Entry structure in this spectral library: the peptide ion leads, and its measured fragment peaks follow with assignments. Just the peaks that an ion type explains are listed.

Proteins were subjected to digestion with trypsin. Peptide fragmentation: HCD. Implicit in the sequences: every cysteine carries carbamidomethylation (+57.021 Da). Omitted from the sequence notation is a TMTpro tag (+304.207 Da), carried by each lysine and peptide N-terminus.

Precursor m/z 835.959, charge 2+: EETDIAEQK
```text
(305.214, 34) intact tag;
(406.263, 11) a1;
(434.258, 35) b1;
(451.320, 51) y1;
(562.353, 10) y2-NH3;
(563.300, 23) b2;
(579.379, 35) y2;
(664.346, 11) b3;
(708.422, 29) y3;
(779.373, 100) b4;
(779.457, 40) y4;
(826.956, 9) precursor-H2O^2;
(864.464, 7) a5;
(892.457, 43) b5;
(892.542, 28) y5;
(963.496, 39) b6;
(1007.570, 9) y6;
(1092.538, 36) b7;
(1220.598, 21) b8;
(1237.654, 10) y8
```
Certainty: very strong

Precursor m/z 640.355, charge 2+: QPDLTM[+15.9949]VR
```text
(158.093, 5) y1-NH3;
(175.119, 24) y1;
(257.161, 5) y2-NH3;
(274.187, 6) y2;
(305.215, 16) intact tag;
(405.279, 11) a1;
(433.273, 44) b1;
(571.357, 49) y5-CH4SO;
(608.355, 100) precursor-CH4SO^2;
(617.359, 6) a3;
(635.356, 10) y5;
(645.353, 29) b3;
(758.437, 7) b4;
(783.436, 29) y7-CH4SO;
(847.435, 7) y7;
(859.485, 5) b5;
(942.522, 4) b6-CH4SO
```
Certainty: very strong

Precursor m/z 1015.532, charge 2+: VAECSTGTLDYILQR
```text
(136.075, 5) Y immonium;
(175.119, 22) y1;
(286.152, 6) y2-NH3;
(303.178, 5) y2;
(305.215, 19) intact tag;
(376.289, 25) a1;
(399.236, 5) y3-NH3;
(404.284, 45) b1;
(416.262, 8) y3;
(475.320, 17) b2;
(529.347, 6) y4;
(604.363, 16) b3;
(692.410, 100) y5;
(764.395, 8) b4;
(807.437, 8) y6;
(851.425, 7) b5;
(952.474, 5) b6;
(1006.530, 5) precursor-H2O^2;
(1078.591, 8) y9;
(1110.545, 4) b8;
(1179.641, 6) y10;
(1266.672, 8) y11;
(1338.655, 15) b10;
(1426.701, 15) y12;
(1501.722, 5) b11;
(1555.744, 8) y13;
(1626.783, 27) y14
```
Certainty: very strong

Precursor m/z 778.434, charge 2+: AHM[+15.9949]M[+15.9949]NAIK
```text
(305.215, 15) intact tag;
(348.257, 16) a1;
(376.252, 49) b1;
(451.320, 53) y1;
(485.316, 46) a2;
(513.311, 35) b2;
(564.404, 18) y2;
(596.348, 13) b3-CH4SO;
(635.442, 13) y3;
(660.346, 8) b3;
(746.434, 100) precursor-CH4SO^2;
(749.484, 14) y4;
(832.522, 18) y5-CH4SO;
(928.464, 12) b6-CH4SO;
(979.558, 8) y6-CH4SO;
(1041.548, 13) b7-CH4SO;
(1116.616, 7) y7-CH4SO
```
Certainty: very strong

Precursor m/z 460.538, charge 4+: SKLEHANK
```text
(102.055, 5) E immonium;
(110.072, 100) H immonium;
(181.109, 3) internal HA-CO;
(209.104, 5) internal HA;
(267.109, 3) internal EH;
(305.215, 21) intact tag;
(387.233, 4) y4^2;
(392.247, 3) b1;
(401.917, 10) b5^3;
(412.778, 21) b2^2;
(451.320, 25) y1;
(469.320, 21) b3^2;
(533.842, 79) b4^2;
(548.337, 6) y2-NH3;
(565.364, 29) y2;
(602.372, 6) b5^2;
(636.401, 21) y3;
(773.461, 4) y4
```
Certainty: very strong